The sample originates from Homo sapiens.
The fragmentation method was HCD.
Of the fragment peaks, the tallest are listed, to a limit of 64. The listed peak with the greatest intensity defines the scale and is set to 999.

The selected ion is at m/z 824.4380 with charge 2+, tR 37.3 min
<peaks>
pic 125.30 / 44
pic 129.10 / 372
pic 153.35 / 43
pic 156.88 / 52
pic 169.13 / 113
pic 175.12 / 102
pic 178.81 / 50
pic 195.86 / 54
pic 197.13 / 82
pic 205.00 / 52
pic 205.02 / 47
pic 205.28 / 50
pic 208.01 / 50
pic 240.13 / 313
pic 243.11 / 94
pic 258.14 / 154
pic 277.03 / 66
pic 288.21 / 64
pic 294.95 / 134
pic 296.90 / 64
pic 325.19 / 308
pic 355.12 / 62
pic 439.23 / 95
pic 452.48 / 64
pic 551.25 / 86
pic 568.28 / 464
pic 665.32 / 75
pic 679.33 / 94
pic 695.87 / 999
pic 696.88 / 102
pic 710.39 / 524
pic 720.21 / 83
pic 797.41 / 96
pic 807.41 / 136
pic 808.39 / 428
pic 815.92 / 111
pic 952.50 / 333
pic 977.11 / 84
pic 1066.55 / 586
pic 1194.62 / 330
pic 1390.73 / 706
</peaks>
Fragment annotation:
  175.12 y1
  288.21 y2
  710.39 y6
  952.50 y8
  1066.55 y9
  1194.62 y10
  1390.73 y12
  695.87 y12 2+
  258.14 b2
  240.13 b2-H2O
  679.33 b6-NH3
  807.41 b7-H2O
  808.39 b7-NH3
  815.92 parent-NH3 2+
  169.13 int(PV-CO)
  197.13 int(PV)
  243.11 int(QN)
  325.19 int(PVQ)
  439.23 int(PVQN)
  568.28 int(PVQNE)
Peptide matches:
- KEPVQNEISATYIR | 0.99
Chemical formula: C72H118N20O24
Calculated mass: 1646.8628 Da
Precursor mass error: -0.8 ppm
Cleavages seen: 7 of 13
Protein: Nicotinamide/nicotinic acid mononucleotide adenylyltransferase 3 (NMNAT3, Q96T66)
Organism: Homo sapiens
Neutral mass: 1646.861 Da
Order not fixed by the main ion series: K1-E2, P3-V4, E7-I8, S9-Y12